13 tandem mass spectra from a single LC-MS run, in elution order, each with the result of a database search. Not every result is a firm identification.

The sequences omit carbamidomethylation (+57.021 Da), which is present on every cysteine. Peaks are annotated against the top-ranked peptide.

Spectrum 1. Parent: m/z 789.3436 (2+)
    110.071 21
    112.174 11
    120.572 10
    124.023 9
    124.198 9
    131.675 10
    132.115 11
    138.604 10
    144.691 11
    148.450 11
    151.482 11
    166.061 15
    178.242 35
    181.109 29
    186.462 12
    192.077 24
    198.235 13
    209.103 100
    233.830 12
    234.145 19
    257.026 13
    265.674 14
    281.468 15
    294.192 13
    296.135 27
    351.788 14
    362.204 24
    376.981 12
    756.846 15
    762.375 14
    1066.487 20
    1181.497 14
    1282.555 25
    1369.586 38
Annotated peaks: 234.15 -> y_2 +SK, 362.20 -> y_4 +GA, 1066.49 -> y_10, 1181.50 -> y_11 +D, 1282.56 -> y_12 +T, 1369.59 -> y_13 +S, 209.10 -> b_2 +AH, 296.14 -> b_3 +S, 181.11 -> a_2, 110.07 -> imm(H)
Likeliest peptide: AHSTDN[+0.9840]QDQAFGASK
Confidence: very low
Lower-ranked matches: AHSTDNQDQ[+0.9840]AFGASK - very low; AHSTDNQ[+0.9840]DQAFGASK - very low
The fragments leave the site open.

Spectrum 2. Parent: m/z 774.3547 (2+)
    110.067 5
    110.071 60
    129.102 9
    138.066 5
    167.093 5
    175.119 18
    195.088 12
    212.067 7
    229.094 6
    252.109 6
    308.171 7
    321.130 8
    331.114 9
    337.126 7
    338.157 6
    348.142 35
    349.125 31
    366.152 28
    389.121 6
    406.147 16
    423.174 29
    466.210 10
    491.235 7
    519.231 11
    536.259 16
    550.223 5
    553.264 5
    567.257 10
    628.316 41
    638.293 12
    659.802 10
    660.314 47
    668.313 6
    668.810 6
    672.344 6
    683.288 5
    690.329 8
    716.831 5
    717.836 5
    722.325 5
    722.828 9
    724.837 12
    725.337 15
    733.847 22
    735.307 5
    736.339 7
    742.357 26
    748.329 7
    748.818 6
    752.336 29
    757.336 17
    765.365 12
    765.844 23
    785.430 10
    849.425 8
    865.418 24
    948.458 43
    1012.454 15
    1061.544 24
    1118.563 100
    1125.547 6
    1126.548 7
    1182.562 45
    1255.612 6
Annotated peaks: 175.12 -> y_1 +R, 466.21 -> y_4 +GM[+31.9898]A, 567.26 -> y_5 +T, 638.29 -> y_6 +A, 752.34 -> y_7 +N, 865.42 -> y_8 +I, 1012.45 -> y_9 +M[+15.9949], 1125.55 -> y_10 +L, 1182.56 -> y_11 +G, 660.31 -> y_12²⁺ +H, 229.09 -> b_2 +NN, 366.15 -> b_3 +H, 423.17 -> b_4 +G, 536.26 -> b_5 +L, 683.29 -> b_6 +M[+15.9949], 491.24 -> b_9²⁺ +INA, 550.22 -> y_5-NH3, 735.31 -> y_7-NH3, 948.46 -> y_9-CH4SO, 1061.54 -> y_10-CH4SO, 1118.56 -> y_11-CH4SO, 628.32 -> y_12-CH4SO²⁺, 212.07 -> b_2-NH3, 348.14 -> b_3-H2O, 349.13 -> b_3-NH3, 406.15 -> b_4-NH3, 519.23 -> b_5-NH3, 338.16 -> a_3, 742.36 -> p-CH4SO²⁺, 765.84 -> p-NH3²⁺, 167.09 -> HG-CO internal, 195.09 -> HG internal, 252.11 -> NH internal, 308.17 -> HGL internal, 110.07 -> imm(H), 1126.55 -> y_10 isotope
Likeliest peptide: NNHGLM[+15.9949]INATGM[+31.9898]AR
Confidence: high
Lower-ranked matches: none
Calculated monoisotopic mass: 1546.6980 Da; Error: -2.1 ppm; Share of listed intensity explained: 77%

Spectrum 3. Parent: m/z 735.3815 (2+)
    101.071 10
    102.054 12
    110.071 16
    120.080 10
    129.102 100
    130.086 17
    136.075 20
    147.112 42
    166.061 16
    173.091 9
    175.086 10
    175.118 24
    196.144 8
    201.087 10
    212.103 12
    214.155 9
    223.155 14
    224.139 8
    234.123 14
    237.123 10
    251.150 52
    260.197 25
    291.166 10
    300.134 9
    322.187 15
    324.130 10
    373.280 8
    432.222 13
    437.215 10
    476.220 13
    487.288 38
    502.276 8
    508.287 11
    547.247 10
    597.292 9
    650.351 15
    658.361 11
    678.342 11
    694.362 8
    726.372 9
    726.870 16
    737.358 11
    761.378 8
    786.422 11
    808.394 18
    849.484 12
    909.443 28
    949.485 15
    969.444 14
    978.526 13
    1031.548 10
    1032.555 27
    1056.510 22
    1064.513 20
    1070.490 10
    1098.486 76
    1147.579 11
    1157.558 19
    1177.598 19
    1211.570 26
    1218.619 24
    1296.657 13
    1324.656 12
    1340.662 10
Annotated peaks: 175.12 -> y_1 +R, 658.36 -> y_6, 786.42 -> y_7 +Q, 949.49 -> y_8 +Y, 1064.51 -> y_9 +D, 1177.60 -> y_10 +L, 1340.66 -> y_11 +Y, 726.37 -> p-NH3²⁺, 101.07 -> imm(Q), 136.08 -> imm(Y), 726.87 -> p-NH3²⁺ isotope
Likeliest peptide: KYLDYQVNVGNR isolated at M+1
Confidence: high
Lower-ranked matches: none
Calculated monoisotopic mass: 1467.7470 Da; Share of listed intensity explained: 15%

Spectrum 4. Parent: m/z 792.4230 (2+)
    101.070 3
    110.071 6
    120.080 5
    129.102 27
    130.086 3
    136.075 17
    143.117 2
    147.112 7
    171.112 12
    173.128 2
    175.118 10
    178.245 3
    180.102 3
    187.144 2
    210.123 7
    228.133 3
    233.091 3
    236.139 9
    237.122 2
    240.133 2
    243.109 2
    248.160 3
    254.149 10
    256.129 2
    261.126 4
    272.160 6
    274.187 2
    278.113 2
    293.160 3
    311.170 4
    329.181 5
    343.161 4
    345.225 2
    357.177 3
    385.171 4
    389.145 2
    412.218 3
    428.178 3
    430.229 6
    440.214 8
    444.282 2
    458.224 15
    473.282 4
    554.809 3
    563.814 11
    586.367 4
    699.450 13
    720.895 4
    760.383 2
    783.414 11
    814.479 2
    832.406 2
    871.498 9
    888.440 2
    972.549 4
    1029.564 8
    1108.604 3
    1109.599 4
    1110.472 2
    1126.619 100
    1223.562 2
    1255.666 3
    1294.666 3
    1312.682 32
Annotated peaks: 175.12 -> y_1 +R, 274.19 -> y_2 +V, 345.23 -> y_3 +A, 473.28 -> y_4 +Q, 586.37 -> y_5 +I, 699.45 -> y_6 +I, 814.48 -> y_7 +D, 871.50 -> y_8 +G, 972.55 -> y_9 +T, 1029.56 -> y_10 +G, 1126.62 -> y_11 +P, 563.81 -> y_11²⁺, 1255.67 -> y_12 +E, 1312.68 -> y_13 +G, 720.90 -> y_14²⁺ +K, 272.16 -> b_2 +[+42.0106]-TK, 329.18 -> b_3 +G, 458.22 -> b_4 +E, 357.18 -> b_7²⁺ +PGT, 1108.60 -> y_11-H2O, 1109.60 -> y_11-NH3, 554.81 -> y_11-H2O²⁺, 1294.67 -> y_13-H2O, 254.15 -> b_2-H2O, 311.17 -> b_3-H2O, 440.21 -> b_4-H2O, 430.23 -> a_4, 783.41 -> p-H2O²⁺, 143.12 -> AV-CO internal, 171.11 -> AV internal, 256.13 -> PGT internal, 385.17 -> EPGT internal, 412.22 -> KGEP internal, 428.18 -> PGTGD internal, 101.07 -> imm(Q)
Likeliest peptide: [+42.0106]-TKGEPGTGDIIQAVR
Confidence: high
Lower-ranked matches: none
Calculated monoisotopic mass: 1582.8315 Da; Error: -0.0 ppm; Share of listed intensity explained: 70%; Protein: Pyridoxal 5'-phosphate synthase subunit PdxS (pdxS, A0A0S3UJQ7)

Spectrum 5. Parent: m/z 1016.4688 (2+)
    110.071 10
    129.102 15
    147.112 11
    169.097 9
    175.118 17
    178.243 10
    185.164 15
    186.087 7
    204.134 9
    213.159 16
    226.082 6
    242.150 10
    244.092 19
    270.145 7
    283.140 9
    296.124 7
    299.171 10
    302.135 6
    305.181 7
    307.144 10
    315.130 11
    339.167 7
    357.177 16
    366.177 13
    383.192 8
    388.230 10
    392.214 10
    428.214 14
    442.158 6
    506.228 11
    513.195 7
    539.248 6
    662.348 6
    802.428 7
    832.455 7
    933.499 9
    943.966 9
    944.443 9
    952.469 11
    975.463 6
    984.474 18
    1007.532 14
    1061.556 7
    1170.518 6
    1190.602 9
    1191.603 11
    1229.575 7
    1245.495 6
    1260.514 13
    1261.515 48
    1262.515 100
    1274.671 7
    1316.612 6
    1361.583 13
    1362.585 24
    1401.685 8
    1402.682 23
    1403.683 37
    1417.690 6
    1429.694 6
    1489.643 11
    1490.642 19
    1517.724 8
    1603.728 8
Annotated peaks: 933.50 -> y_8, 1061.56 -> y_9 +Q, 1190.60 -> y_10 +E, 1402.68 -> y_12 +PD, 1191.60 -> y_10 isotope, 1403.68 -> y_12 isotope
Likeliest peptide: DLTGENPDEQTGIN[+0.9840]IVCR
Confidence: very low
Lower-ranked matches: DLTGENPDEQ[+0.9840]TGINIVCR - very low
The fragments leave the site open.

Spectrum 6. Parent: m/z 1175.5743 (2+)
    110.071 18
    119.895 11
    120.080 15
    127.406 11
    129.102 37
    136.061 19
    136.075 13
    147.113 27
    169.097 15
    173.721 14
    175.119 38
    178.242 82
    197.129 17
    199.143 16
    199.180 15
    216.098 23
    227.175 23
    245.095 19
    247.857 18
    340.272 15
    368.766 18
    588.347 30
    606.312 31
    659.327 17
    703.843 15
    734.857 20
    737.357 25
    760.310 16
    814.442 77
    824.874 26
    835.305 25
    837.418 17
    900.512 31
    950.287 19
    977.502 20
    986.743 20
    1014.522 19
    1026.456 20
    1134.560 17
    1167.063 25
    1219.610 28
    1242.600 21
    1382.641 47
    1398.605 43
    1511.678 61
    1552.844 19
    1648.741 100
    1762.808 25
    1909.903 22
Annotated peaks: 175.12 -> y_1 +R, 588.35 -> y_5, 814.44 -> y_7 +PE, 977.50 -> y_8 +Y, 1219.61 -> y_11 +GNA, 1382.64 -> y_12 +M[+31.9898], 1511.68 -> y_13 +E, 1648.74 -> y_14 +H, 824.87 -> y_14²⁺, 227.18 -> b_2 +LL, 1762.81 -> b_15, 199.18 -> a_2, 1167.06 -> p-NH3²⁺, 216.10 -> NT internal, 110.07 -> imm(H), 120.08 -> imm(F), 136.08 -> imm(Y)
Likeliest peptide: LLNTFIHEM[+31.9898]GNAYPELTAQR
Confidence: low
Lower-ranked matches: none

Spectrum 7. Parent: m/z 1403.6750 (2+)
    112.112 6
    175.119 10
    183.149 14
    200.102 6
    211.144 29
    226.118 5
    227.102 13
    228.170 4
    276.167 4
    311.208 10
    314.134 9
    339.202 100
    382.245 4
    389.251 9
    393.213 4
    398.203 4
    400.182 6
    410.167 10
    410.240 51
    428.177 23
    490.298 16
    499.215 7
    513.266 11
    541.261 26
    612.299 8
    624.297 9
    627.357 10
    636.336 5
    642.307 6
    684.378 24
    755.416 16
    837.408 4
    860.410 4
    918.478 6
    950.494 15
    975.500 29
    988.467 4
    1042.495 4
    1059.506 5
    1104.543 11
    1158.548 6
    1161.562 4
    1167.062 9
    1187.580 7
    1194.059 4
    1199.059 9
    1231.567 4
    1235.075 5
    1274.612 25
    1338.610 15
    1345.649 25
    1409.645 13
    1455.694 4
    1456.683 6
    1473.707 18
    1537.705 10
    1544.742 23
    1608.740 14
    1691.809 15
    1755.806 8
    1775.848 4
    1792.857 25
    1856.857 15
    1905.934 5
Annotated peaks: 175.12 -> y_1 +R, 276.17 -> y_2 +T, 389.25 -> y_3 +L, 490.30 -> y_4 +T, 627.36 -> y_5 +H, 684.38 -> y_6 +G, 755.42 -> y_7 +A, 918.48 -> y_8 +Y, 975.50 -> y_9 +G, 1104.54 -> y_10 +E, 1338.61 -> y_12 +SM[+15.9949], 1409.65 -> y_13 +A, 1537.71 -> y_14 +Q, 1608.74 -> y_15 +A, 1755.81 -> y_16 +F, 1856.86 -> y_17 +T, 1042.50 -> y_19²⁺ +NI, 1199.06 -> y_22²⁺ +PES, 211.14 -> b_2 +[+26.0157]-IA, 339.20 -> b_3 +Q, 410.24 -> b_4 +A, 636.34 -> b_6 +PE, 837.41 -> b_8 +SN, 950.49 -> b_9 +I, 1187.58 -> y_11-CH4SO, 1274.61 -> y_12-CH4SO, 1345.65 -> y_13-CH4SO, 1473.71 -> y_14-CH4SO, 1544.74 -> y_15-CH4SO, 1691.81 -> y_16-CH4SO, 1792.86 -> y_17-CH4SO, 1905.93 -> y_18-CH4SO, 1167.06 -> y_22-CH4SO²⁺, 393.21 -> b_4-NH3, 112.11 -> a_1, 183.15 -> a_2, 311.21 -> a_3, 382.25 -> a_4, 200.10 -> AQ internal, 227.10 -> PE internal, 314.13 -> PES internal, 428.18 -> PESN internal, 541.26 -> PESNI internal, 642.31 -> PESNIT internal
Likeliest peptide: [+26.0157]-IAQAPESNITFAQASM[+15.9949]EGYAGHTLTR
Confidence: high
Lower-ranked matches: none
Calculated monoisotopic mass: 2805.3392 Da; Error: -1.3 ppm; Share of listed intensity explained: 86%

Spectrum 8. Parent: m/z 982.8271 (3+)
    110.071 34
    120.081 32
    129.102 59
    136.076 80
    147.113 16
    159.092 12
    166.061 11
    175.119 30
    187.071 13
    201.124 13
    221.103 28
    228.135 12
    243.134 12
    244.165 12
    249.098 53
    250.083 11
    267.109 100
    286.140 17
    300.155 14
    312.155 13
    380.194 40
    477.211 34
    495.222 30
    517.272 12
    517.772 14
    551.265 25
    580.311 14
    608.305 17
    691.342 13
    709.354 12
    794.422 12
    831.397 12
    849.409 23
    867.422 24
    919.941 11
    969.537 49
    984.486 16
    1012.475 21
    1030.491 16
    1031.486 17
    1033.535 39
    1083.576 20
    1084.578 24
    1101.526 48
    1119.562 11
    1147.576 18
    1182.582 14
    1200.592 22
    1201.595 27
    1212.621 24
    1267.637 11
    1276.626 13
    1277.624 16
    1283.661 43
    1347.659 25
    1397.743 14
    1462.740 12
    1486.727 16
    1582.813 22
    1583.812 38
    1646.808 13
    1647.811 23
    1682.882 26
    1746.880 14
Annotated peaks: 175.12 -> y_1 +R, 267.11 -> b_2 +EH, 380.19 -> b_3 +I, 495.22 -> b_4 +D, 608.31 -> b_5 +L, 709.35 -> b_6 +T, 867.42 -> b_8 +GT, 1030.49 -> b_9 +Y, 1101.53 -> b_10 +A, 551.27 -> b_10²⁺, 1200.59 -> b_11 +V, 249.10 -> b_2-H2O, 477.21 -> b_4-H2O, 691.34 -> b_6-H2O, 849.41 -> b_8-H2O, 1012.48 -> b_9-H2O, 1182.58 -> b_11-H2O, 580.31 -> a_5, 187.07 -> GE internal, 243.13 -> EI internal, 286.14 -> VGE internal, 300.16 -> GEI internal, 110.07 -> imm(H), 136.08 -> imm(Y), 1031.49 -> b_9 isotope, 1201.60 -> b_11 isotope
Likeliest peptide: EHIDLTGTYAVVGEIVEN[+0.9840]PETMKIER isolated at M+2
Confidence: moderate
Lower-ranked matches: EHIDLTGTYAVVGEIVENPETMKIER isolated at M+3 - very low
The extra dalton could be deamidation or an isotope peak.

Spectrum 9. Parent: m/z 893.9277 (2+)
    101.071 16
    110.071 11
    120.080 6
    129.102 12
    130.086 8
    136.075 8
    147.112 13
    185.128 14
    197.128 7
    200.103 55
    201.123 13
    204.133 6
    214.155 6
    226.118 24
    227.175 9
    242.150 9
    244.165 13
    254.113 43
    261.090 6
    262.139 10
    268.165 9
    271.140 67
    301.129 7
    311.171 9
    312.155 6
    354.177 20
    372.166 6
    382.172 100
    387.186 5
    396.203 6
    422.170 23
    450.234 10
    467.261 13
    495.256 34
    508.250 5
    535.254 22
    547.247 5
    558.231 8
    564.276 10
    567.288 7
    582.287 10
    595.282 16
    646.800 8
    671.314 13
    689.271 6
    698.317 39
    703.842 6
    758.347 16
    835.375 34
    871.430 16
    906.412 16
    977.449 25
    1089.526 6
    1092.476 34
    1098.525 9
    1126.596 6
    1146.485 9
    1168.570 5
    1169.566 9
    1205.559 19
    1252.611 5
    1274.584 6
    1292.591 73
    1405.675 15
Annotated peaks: 147.11 -> y_1 +K, 262.14 -> y_2 +D, 422.17 -> y_3 +C, 535.25 -> y_4 +L, 698.32 -> y_5 +Y, 835.38 -> y_6 +H, 906.41 -> y_7 +A, 977.45 -> y_8 +A, 1092.48 -> y_9 +D, 1205.56 -> y_10 +L, 1292.59 -> y_11 +S, 646.80 -> y_11²⁺, 1405.68 -> y_12 +I, 254.11 -> b_3 +[-18.0106]-EAA, 382.17 -> b_4 +Q, 495.26 -> b_5 +I, 582.29 -> b_6 +S, 1089.53 -> b_11, 129.10 -> y_1-H2O, 130.09 -> y_1-NH3, 1274.58 -> y_11-H2O, 564.28 -> b_6-H2O, 226.12 -> a_3, 354.18 -> a_4, 467.26 -> a_5, 200.10 -> AQ internal, 201.12 -> IS internal, 214.16 -> QI-CO internal, 242.15 -> QI internal, 271.14 -> AAQ internal, 301.13 -> HY internal, 372.17 -> AHY internal, 387.19 -> SLDA internal, 101.07 -> imm(Q), 110.07 -> imm(H), 136.08 -> imm(Y)
Likeliest peptide: [-18.0106]-EAAQISLDAAHYLCDK
Confidence: moderate
Lower-ranked matches: none

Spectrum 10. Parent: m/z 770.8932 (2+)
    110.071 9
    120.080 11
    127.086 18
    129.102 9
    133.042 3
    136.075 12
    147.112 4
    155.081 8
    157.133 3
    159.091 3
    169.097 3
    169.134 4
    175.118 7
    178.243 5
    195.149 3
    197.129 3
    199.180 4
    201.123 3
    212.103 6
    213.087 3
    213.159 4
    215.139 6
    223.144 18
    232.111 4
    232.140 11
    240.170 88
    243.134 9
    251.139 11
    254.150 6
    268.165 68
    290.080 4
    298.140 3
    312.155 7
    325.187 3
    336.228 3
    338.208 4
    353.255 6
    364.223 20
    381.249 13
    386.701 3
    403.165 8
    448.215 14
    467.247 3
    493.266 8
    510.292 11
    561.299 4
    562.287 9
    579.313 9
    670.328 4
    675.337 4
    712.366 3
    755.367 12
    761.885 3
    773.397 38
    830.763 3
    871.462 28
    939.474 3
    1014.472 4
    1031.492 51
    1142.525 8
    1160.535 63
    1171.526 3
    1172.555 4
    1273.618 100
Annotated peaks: 175.12 -> y_1 +R, 232.14 -> y_2 +G, 448.22 -> y_4 +SE, 561.30 -> y_5 +I, 675.34 -> y_6 +N, 386.70 -> y_7²⁺ +P, 871.46 -> y_8 +V, 1031.49 -> y_9 +C, 1160.54 -> y_10 +E, 1273.62 -> y_11 +I, 155.08 -> b_1 +[+26.0157]-Q, 268.17 -> b_2 +I, 381.25 -> b_3 +I, 510.29 -> b_4 +E, 670.33 -> b_5 +C, 755.37 -> y_7-NH3, 1014.47 -> y_9-NH3, 1142.53 -> y_10-H2O, 251.14 -> b_2-NH3, 364.22 -> b_3-NH3, 493.27 -> b_4-NH3, 127.09 -> a_1, 240.17 -> a_2, 353.26 -> a_3, 761.89 -> p-H2O²⁺, 169.13 -> VP-CO internal, 197.13 -> VP internal, 201.12 -> IS internal, 212.10 -> PN internal, 215.14 -> IE-CO internal, 243.13 -> IE internal, 290.08 -> EC internal, 325.19 -> PNI internal, 403.17 -> IEC internal, 133.04 -> imm(C(cam))
Likeliest peptide: [+26.0157]-QIIECVPNISEGR
Confidence: high
Lower-ranked matches: none
Calculated monoisotopic mass: 1539.7715 Da; Error: +0.2 ppm; Share of listed intensity explained: 76%

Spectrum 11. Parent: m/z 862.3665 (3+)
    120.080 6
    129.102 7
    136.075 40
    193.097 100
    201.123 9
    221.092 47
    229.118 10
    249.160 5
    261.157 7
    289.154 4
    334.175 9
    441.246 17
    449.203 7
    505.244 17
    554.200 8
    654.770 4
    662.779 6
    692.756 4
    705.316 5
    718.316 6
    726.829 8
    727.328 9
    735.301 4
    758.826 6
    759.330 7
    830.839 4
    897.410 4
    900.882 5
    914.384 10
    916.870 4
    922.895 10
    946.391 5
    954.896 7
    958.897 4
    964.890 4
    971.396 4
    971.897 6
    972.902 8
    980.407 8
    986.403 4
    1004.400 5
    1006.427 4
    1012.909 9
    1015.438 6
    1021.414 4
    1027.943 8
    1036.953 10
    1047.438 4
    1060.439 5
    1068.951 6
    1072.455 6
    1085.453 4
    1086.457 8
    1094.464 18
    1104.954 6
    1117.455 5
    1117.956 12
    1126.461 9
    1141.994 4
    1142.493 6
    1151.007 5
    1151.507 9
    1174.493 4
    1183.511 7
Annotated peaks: 261.16 -> y_2 +NK, 505.24 -> y_4 +PM[+15.9949], 897.41 -> y_8, 954.90 -> y_16²⁺, 1068.95 -> y_18²⁺ +LD, 1126.46 -> y_19²⁺ +D, 221.09 -> b_2 +GY, 334.18 -> b_3 +L, 449.20 -> b_4 +D, 129.10 -> y_1-H2O, 441.25 -> y_4-CH4SO, 922.90 -> y_16-CH4SO²⁺, 1036.95 -> y_18-CH4SO²⁺, 1060.44 -> y_18-NH3²⁺, 1094.46 -> y_19-CH4SO²⁺, 1117.46 -> y_19-H2O²⁺, 1117.96 -> y_19-NH3²⁺, 1174.49 -> y_20-NH3²⁺, 193.10 -> a_2, 201.12 -> LD-CO internal, 229.12 -> LD internal, 120.08 -> imm(F), 136.08 -> imm(Y)
Likeliest peptide: GYLDLDNYDYGTLFGTSFPM[+15.9949]NK, carrying a calcium ion in place of two protons (+37.947 Da) at an undetermined site
Confidence: low
Lower-ranked matches: none

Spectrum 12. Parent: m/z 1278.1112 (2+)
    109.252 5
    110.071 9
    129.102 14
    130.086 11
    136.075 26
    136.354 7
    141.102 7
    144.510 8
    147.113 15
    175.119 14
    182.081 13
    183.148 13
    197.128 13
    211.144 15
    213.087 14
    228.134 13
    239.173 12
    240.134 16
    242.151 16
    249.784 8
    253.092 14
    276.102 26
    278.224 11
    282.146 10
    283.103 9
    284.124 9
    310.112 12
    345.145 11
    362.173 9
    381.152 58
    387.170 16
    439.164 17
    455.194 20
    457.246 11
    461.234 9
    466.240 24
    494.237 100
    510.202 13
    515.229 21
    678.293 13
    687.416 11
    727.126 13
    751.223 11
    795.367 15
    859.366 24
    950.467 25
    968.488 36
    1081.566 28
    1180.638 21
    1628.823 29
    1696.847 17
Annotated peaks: 182.08 -> y_1 +Y, 345.15 -> y_2 +Y, 859.37 -> y_7, 253.09 -> b_2 +DH, 310.11 -> b_3 +G, 381.15 -> b_4 +A, 494.24 -> b_5 +L, 968.49 -> b_9, 1081.57 -> b_10 +I, 1180.64 -> b_11 +V, 1696.85 -> b_17, 455.19 -> y_3-H2O, 795.37 -> y_7-CH4SO, 950.47 -> b_9-H2O, 466.24 -> a_5, 183.15 -> LP-CO internal, 211.14 -> LP internal, 213.09 -> DP internal, 240.13 -> PAA internal, 242.15 -> GAL internal, 276.10 -> M[+15.9949]Q internal, 284.12 -> ADP internal, 362.17 -> PYT internal, 387.17 -> PAAM[+15.9949] internal, 439.16 -> M[+15.9949]QY internal, 510.20 -> AM[+15.9949]QY internal, 515.23 -> PAAM[+15.9949]Q internal, 678.29 -> PAAM[+15.9949]QY internal, 110.07 -> imm(H), 136.08 -> imm(Y)
Likeliest peptide: DHGALPYTIIVSATAADPAAM[+15.9949]QYY
Confidence: high
Lower-ranked matches: none
Calculated monoisotopic mass: 2554.2050 Da; Error: +1.1 ppm; Share of listed intensity explained: 73%; Protein: ATP synthase subunit alpha (atpA, A0A0H5B643)

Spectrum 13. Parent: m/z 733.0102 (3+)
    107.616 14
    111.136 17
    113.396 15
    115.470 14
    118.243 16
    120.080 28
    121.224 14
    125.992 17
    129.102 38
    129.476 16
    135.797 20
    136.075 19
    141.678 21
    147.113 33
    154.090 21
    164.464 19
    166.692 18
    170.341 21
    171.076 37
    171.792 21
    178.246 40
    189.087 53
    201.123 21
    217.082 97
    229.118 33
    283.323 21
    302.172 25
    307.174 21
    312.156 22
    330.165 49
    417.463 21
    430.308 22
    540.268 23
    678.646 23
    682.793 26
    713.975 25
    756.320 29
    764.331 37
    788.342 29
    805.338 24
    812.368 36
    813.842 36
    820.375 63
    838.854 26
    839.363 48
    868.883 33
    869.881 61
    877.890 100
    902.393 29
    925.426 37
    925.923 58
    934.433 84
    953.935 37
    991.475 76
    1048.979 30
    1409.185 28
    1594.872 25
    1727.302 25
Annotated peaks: 147.11 -> y_1 +K, 820.38 -> y_14²⁺, 877.89 -> y_15²⁺ +D, 934.43 -> y_16²⁺ +L, 217.08 -> b_2 +TD, 330.17 -> b_3 +L, 129.10 -> y_1-H2O, 868.88 -> y_15-H2O²⁺, 925.43 -> y_16-H2O²⁺, 925.92 -> y_16-NH3²⁺, 312.16 -> b_3-H2O, 540.27 -> b_5-H2O, 189.09 -> a_2, 302.17 -> a_3, 120.08 -> imm(F), 136.08 -> imm(Y)
Likeliest peptide: TDLLDIVNSGYGEFNLNFK + a potassium ion in place of a proton (+37.956 Da) (site open)
Confidence: low
Lower-ranked matches: none

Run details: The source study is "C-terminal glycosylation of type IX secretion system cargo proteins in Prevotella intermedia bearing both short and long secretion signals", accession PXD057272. The sample was taken from Prevotella intermedia ATCC 25611 = DSM 20706. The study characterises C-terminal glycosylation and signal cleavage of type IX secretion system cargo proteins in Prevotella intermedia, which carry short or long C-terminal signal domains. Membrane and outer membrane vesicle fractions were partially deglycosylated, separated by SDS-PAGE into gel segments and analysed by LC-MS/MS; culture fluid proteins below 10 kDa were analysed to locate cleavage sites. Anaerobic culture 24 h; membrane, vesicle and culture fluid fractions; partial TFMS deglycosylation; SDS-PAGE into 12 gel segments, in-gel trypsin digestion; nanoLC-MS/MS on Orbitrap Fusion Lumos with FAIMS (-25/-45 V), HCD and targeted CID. Digestion enzyme: trypsin. Data acquired on Orbitrap Fusion Lumos.